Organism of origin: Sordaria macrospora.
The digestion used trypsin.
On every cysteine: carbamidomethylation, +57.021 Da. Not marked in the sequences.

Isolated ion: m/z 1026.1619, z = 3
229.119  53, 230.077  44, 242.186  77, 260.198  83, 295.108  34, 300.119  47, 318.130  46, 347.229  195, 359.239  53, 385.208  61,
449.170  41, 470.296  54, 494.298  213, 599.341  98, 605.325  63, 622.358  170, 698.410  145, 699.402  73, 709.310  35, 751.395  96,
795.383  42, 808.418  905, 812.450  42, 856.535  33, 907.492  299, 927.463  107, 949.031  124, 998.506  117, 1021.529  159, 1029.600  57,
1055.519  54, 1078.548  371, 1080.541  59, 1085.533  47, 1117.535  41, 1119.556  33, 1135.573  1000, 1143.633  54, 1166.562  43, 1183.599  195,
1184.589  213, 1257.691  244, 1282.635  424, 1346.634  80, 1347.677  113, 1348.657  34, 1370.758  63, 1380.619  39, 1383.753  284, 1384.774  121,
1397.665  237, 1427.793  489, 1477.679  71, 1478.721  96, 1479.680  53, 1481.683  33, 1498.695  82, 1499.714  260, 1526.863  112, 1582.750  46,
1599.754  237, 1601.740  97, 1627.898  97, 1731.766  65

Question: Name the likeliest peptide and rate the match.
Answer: LKEVEVNDAGQYMTTDFGGNVGEQFSLK
Posterior probability: 99%

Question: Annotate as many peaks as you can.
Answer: 229.119 (internal EV); 230.077 (internal ND); 242.186 (b2+); 260.198 (y2+); 295.108 (internal YM); 300.119 (internal TTD-H2O); 318.130 (internal TTD); 347.229 (y3+); 449.170 (internal MTTD); 470.296 (b4+); 494.298 (y4+); 599.341 (b5+); 605.325 (y5-NH3+); 622.358 (y5+); 698.410 (b6+); 751.395 (y6+); 808.418 (y7+); 812.450 (b7+); 907.492 (y8+); 927.463 (b8+); 998.506 (b9+); 1021.529 (y9+); 1055.519 (b10+); 1078.548 (y10+); 1135.573 (y11+); 1166.562 (b11-NH3+); 1183.599 (b11+); 1282.635 (y12+); 1346.634 (b12+); 1380.619 (y13-NH3+); 1397.665 (y13+); 1477.679 (b13+); 1481.683 (y14-NH3+); 1498.695 (y14+); 1582.750 (y15-NH3+); 1599.754 (y15+)
Apparently also in the isolation window: GVPTATVGINNSTNAALLAIR, charge 2, m/z 1027.07; its peaks: 359.239 (y3+); 1029.600 (y10+); 1257.691 (y12+); 1427.793 (y14+); 1526.863 (y15+)